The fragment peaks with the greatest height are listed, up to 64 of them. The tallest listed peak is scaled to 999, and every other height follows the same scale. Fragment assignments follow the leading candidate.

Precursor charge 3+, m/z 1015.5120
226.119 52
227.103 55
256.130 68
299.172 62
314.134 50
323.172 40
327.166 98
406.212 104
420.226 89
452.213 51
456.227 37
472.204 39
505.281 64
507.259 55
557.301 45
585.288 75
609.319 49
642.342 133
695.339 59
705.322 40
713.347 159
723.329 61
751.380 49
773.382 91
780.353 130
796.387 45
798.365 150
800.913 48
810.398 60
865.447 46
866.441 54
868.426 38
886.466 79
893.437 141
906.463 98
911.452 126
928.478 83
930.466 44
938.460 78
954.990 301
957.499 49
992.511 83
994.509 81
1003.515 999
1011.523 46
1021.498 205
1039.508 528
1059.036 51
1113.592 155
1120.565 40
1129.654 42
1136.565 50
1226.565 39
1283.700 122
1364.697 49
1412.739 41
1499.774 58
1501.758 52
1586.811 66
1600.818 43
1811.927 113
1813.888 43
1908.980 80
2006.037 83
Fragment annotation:
mz,ion
226.12,internal QP
227.10,internal PE
256.13,b3+
299.17,a4+
314.13,internal PES
323.17,internal QPP
327.17,b4+
406.21,y3+
420.23,internal QPPP
452.21,internal PGAPE
472.20,internal PESSA
505.28,y4+
507.26,internal PPPQS
557.30,y10++
585.29,internal PESSAL
642.34,y5+
773.38,y6+
780.35,b9-H2O+
798.37,b9+
886.47,y7+
893.44,b10-H2O+
906.46,y17++
911.45,b10+
954.99,y18++
957.50,y8+
994.51,y19-H2O++
1003.52,y19++
1021.50,b11-H2O+
1039.51,b11+
1059.04,y20-NH3++
1113.59,y10+
1136.57,b12+
1283.70,y12+
1412.74,y13+
1499.77,y14+
1586.81,y15+
1811.93,y17+
1908.98,y18+
2006.04,y19+
Matches:
#1 TPGAPESSALQPPPQSSEGLVGALMHVMQK | 0.98
Mods: none
Molecular formula: C131H214N36O43S2
Calculated monoisotopic mass: 3043.5107 Da
Error: +1.1 ppm
Bond coverage: 18 of 29
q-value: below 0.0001
Protein: Actin nucleation-promoting factor WAS (WAS, P42768)
Precursor neutral mass: 3043.514 Da
Order taken from the database: T1-G3, P5-A9, P14-Q15, G19-L20, V21-G22, M28-K30

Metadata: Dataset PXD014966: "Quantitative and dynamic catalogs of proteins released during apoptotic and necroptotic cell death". Sample: Homo sapiens. Sample details: treatment: vehicle (DMSO); time: 7 h; method: label-free. Proteins were subjected to digestion with trypsin. Dissociation method: HCD.